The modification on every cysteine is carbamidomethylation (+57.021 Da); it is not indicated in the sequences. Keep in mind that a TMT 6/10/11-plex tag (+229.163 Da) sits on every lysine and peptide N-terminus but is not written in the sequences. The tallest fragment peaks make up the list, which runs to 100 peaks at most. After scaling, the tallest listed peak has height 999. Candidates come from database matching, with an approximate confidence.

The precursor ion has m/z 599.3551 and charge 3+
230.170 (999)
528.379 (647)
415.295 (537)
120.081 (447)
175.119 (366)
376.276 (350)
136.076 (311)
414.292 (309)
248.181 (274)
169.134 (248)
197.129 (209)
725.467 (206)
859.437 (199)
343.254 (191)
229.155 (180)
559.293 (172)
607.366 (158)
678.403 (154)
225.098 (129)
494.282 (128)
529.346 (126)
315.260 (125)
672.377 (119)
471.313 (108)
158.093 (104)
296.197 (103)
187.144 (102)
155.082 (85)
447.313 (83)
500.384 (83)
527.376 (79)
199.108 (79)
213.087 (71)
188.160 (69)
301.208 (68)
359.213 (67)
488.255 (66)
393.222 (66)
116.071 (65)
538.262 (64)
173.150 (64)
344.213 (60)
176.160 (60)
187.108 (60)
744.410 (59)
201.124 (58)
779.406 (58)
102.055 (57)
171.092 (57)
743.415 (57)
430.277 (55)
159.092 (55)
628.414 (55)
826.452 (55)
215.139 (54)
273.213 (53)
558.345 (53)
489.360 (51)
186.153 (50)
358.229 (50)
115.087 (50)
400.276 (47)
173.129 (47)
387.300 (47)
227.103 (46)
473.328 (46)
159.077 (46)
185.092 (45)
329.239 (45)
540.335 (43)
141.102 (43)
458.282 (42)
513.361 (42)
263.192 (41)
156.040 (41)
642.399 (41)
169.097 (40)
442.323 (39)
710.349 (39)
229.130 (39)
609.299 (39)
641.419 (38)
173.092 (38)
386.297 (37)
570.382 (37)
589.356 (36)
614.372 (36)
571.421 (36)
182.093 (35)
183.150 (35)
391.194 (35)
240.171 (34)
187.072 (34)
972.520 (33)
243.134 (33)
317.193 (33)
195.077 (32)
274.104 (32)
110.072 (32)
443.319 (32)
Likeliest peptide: AGLSADDLVPVVIAAR [0.99]
Modifications: only the fixed ones; Calculated monoisotopic mass: 1795.0406 Da; Precursor error: +1.6 ppm; Backbone bonds with an ion: 13 of 15
Fragment annotation:
y(1)-NH3 158.093
y(1) 175.119
y(2)-NH3 229.130
whole tag 230.170
a(1) 273.213
b(1) 301.208
y(3) 317.193
b(2) 358.229
y(4) 430.277
a(3) 443.319
b(3) 471.313
y(5) 529.346
b(4)-H2O 540.335
b(4) 558.345
y(6) 628.414
y(7) 725.467
b(6) 744.410
b(7) 859.437
b(8) 972.520

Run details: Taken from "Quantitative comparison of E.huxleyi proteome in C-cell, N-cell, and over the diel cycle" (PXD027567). Source organism: Emiliania huxleyi. Protease for the digest: trypsin. The spectra come from Q Exactive HF, and fragmentation was by HCD.